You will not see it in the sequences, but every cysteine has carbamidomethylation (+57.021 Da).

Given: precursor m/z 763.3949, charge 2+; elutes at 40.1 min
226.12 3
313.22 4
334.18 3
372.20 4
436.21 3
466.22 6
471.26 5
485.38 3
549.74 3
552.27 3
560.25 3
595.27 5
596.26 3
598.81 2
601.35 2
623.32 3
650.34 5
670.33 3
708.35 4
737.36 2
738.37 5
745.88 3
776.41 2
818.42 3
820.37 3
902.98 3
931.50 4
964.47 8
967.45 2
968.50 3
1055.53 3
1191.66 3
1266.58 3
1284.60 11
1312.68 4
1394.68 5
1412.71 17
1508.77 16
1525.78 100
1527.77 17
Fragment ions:
y4	466.22
y6 +LE	708.35
y8 +FL	968.50
y9 +S	1055.53
y11 +ND	1284.60
y12 +K	1412.71
b4	471.26
y11-H2O	1266.58
p	1525.78
Plausible peptides:
  LKNDSFLLEMGMK - secure, 99%
Modified residues: none
Elemental formula: C67H112N16O20S2
Error: +4.7 ppm
Matched intensity: 53%
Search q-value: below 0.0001
Protein: DUF4403 family protein (SAMN05444388_101247, A0A1M5G568)
Location: 246-258
Taxon: Flavobacterium johnsoniae
Observed mass: 1524.775 Da
Order not fixed by the main ion series: N3-D4, F6-L7, L8-E9, M10-K13

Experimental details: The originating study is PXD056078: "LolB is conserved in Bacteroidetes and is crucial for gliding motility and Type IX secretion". Sample source (organism): Flavobacterium johnsoniae. The protease used was trypsin. Spectra from timsTOF Pro.